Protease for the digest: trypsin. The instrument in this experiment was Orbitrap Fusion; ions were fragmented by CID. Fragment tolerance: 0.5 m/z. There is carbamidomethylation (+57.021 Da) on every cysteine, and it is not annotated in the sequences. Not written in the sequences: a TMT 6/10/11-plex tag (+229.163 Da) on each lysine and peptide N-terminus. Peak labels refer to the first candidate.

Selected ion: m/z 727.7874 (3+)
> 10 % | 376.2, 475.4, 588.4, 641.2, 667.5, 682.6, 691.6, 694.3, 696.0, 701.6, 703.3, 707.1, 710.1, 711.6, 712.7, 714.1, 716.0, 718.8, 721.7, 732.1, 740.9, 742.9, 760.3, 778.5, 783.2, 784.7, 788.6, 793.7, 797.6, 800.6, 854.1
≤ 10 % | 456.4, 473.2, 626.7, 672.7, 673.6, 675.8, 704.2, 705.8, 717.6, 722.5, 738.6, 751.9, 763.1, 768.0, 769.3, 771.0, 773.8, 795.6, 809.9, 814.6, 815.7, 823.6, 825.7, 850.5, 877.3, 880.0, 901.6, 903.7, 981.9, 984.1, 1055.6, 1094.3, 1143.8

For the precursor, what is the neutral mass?
From (m/z − 1.00728) × 3 we get 2180.340 Da.

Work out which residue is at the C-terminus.
Lysine [K].

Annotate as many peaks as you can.
376.2 y1 +K
475.4 y2 +V
588.4 y3 +L
701.6 y4 +L
800.6 y5 +V
814.6 b6
691.6 b12^2
740.9 b13^2 +V
797.6 b14^2 +L
854.1 b15^2 +L
903.7 b16^2 +V
682.6 b12-H2O^2
732.1 b13-H2O^2
788.6 b14-H2O^2
641.2 y10^2 or b11^2
721.7 precursor-H2O^3

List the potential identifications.
VVLSVSSGGQHTVLLVK
Match confidence: 99%

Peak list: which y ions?
y1, y2, y3, y4 and y5.

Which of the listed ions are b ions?
b6, b12, b13, b14, b15 and b16.

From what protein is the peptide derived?
Regulator of chromosome condensation (RCC1, P18754), residues 400 to 416.

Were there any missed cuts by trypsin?
Zero missed sites.